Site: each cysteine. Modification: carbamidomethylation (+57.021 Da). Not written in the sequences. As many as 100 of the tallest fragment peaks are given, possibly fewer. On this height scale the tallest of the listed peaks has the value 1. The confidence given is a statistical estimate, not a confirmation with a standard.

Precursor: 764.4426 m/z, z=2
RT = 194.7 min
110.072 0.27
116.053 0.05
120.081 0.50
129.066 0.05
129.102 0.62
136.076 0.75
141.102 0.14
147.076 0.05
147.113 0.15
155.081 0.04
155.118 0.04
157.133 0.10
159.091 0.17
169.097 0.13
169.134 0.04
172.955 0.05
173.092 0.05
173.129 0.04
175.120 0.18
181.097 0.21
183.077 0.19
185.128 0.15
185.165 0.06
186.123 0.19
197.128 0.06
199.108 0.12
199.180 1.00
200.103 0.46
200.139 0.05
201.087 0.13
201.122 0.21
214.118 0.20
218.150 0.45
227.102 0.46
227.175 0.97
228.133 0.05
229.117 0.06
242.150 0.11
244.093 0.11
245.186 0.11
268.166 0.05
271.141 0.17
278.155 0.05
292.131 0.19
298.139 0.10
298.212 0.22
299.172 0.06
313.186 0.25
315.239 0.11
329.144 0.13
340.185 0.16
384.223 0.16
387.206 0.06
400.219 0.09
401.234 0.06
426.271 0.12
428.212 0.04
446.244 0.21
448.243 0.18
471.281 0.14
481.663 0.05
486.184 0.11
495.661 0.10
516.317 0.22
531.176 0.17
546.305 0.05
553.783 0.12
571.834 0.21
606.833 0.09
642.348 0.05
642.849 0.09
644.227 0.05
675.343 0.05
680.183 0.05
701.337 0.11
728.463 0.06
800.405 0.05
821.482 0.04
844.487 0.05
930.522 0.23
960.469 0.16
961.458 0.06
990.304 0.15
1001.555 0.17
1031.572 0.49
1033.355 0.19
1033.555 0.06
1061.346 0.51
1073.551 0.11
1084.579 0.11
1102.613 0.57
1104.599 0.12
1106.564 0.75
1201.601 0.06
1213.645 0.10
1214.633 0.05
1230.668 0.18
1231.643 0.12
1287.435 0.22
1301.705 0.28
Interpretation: ILAQATSDLVNAIKA
ID confidence: confident, 99%
Modified residues: none; Chemical formula: C67H118N18O22; Calculated monoisotopic mass: 1526.8668 Da; Precursor mass error: +2.5 ppm; Intensity explained: 34%; Bonds covered: 8 of 14; Stretches of unproven order: S7-D8, L9-V10, N11-I13, K14-A15
Peak identities:
  199.180 a2
  200.139 y2-H2O
  201.122 y2-NH3
  218.150 y2
  227.175 b2
  271.141 int. AQA
  298.212 b3
  299.172 int. NAI
  313.186 int. LAQ
  384.223 int. LAQA
  426.271 b4
  516.317 y5
  606.833 y12-H2O++
  642.348 y13-H2O++
  642.849 y13-NH3++
  728.463 y7
  930.522 y9
  1031.572 y10
  1102.613 y11
  1213.645 y12-NH3
  1230.668 y12
  1301.705 y13

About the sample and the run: Taxon: Homo sapiens. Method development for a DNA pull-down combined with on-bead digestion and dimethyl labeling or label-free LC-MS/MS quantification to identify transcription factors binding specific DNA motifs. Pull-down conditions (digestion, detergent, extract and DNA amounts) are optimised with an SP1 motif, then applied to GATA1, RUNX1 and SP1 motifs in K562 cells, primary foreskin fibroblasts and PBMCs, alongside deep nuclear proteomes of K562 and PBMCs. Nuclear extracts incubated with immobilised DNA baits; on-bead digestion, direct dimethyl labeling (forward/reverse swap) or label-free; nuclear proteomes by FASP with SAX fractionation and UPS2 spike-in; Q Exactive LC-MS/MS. Recorded for this sample: material: peripheral blood mononuclear cell nuclear extract; treatment: none (nuclear proteome); extract: nuclear extract, FASP digest; method: label-free, UPS2 spike-in. How were the ions fragmented? By HCD.